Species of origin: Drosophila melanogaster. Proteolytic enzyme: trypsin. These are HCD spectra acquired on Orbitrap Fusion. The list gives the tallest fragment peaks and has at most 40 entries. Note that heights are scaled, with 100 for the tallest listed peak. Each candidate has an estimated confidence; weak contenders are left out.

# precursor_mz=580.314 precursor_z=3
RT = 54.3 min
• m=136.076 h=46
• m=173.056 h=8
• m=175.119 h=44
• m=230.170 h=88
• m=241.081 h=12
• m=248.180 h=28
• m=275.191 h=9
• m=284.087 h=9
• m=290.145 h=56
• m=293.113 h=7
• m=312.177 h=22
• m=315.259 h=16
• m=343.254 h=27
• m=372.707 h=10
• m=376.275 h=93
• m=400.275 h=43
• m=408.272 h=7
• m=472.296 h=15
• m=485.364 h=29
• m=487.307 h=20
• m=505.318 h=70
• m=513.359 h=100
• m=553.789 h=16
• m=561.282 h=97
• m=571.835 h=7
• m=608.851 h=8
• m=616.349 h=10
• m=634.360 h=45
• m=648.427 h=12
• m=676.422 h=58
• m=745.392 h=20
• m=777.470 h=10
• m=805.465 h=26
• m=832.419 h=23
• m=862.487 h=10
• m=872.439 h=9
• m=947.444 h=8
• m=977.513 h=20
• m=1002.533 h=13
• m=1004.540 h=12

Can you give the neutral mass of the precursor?
The value is 1737.920 Da, the product of (m/z − 1.00728) and 3.

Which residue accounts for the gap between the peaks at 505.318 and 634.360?
The match is glutamate (E): gap 129.042, residue mass 129.043.

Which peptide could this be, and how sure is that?
[+229.1629]-IGIYEGDQEEK[+229.1629]
Confidence: 0.99

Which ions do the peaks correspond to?
y1 (376.275), y2 (505.318), y3 (634.360), b1 (343.254), b2 (400.275), b3 (513.359), b4 (676.422), b5 (805.465), b6 (862.487), b7 (977.513), y2-H2O (487.307), y3-H2O (616.349), y4-NH3 (745.392), y4-H2O^2+ (372.707), a1 (315.259), a3 (485.364), a4 (648.427), a5 (777.470), internal GD (173.056), internal YE (293.113), immonium Y (136.076), whole tag (230.170)